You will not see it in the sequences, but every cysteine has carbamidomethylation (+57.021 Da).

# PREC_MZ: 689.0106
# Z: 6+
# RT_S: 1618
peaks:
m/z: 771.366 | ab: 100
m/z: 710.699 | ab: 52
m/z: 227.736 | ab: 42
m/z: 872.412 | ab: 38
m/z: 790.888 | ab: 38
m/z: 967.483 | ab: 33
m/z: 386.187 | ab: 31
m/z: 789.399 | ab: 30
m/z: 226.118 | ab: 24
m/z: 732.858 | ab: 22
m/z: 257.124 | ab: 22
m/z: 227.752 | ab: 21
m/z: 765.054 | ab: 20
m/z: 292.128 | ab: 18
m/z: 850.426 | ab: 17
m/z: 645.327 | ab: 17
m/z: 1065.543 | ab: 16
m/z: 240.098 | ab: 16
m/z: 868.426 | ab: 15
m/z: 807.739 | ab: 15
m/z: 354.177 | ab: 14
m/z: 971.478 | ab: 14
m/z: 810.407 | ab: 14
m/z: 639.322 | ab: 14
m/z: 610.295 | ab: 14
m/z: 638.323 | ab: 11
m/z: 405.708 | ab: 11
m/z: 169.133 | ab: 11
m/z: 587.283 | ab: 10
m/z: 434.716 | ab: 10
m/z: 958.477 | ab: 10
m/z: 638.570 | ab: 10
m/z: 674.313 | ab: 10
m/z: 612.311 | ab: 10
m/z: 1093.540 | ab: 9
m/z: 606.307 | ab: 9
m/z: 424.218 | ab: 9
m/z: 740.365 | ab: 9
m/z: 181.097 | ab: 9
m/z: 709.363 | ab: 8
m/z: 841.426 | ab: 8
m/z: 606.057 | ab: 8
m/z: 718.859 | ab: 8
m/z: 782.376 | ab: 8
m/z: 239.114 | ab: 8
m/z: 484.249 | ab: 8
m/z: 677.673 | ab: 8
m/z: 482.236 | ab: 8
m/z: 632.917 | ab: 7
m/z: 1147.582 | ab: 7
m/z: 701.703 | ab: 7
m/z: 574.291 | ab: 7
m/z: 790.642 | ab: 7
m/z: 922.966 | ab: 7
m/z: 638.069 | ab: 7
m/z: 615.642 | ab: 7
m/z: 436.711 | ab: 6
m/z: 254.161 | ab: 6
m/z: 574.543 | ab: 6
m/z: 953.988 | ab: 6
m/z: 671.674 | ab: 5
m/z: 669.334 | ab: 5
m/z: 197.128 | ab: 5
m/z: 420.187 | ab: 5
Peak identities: y4 424.218, y5 587.283, y6 674.313, y7 771.366, y7²⁺ 386.187, y8 872.412, y8²⁺ 436.711, y9 971.478, y14²⁺ 790.888, b2 254.161, b4 484.249, b5 612.311, b6 740.365, b7 868.426, b7²⁺ 434.716, b9 1093.540, b12²⁺ 732.858, b13²⁺ 789.399, b17²⁺ 967.483, b17³⁺ 645.327, b18³⁺ 677.673, b19²⁺ 1065.543, b19³⁺ 710.699, b20³⁺ 765.054, b21³⁺ 807.739, b22³⁺ 850.426, y14-NH3²⁺ 782.376, b16-H2O²⁺ 922.966, b17-H2O²⁺ 958.477, internal PV-CO 169.133, internal PV 197.128, internal QP 226.118, internal QQ 257.124, internal YQ 292.128, internal QQP 354.177, internal YQQ 420.187, internal QQQP 482.236, internal PQQQQ 610.295, internal PQQQQV 709.363
Peptide: RPTEQQQPQPHHIPTSAPVYQQPQQQQVTPSYGGYK
Certainty: 99%
Modifications: none
Molecular formula: C182H274N54O57
Calculated monoisotopic mass: 4128.0202 Da
Mass error: -0.1 ppm
Share of listed intensity explained: 73%
Cleavages seen: 20 of 35
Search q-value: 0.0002
Precursor neutral mass: 4128.020 Da

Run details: The proteins were cleaved with trypsin. Fragment ions were generated by HCD.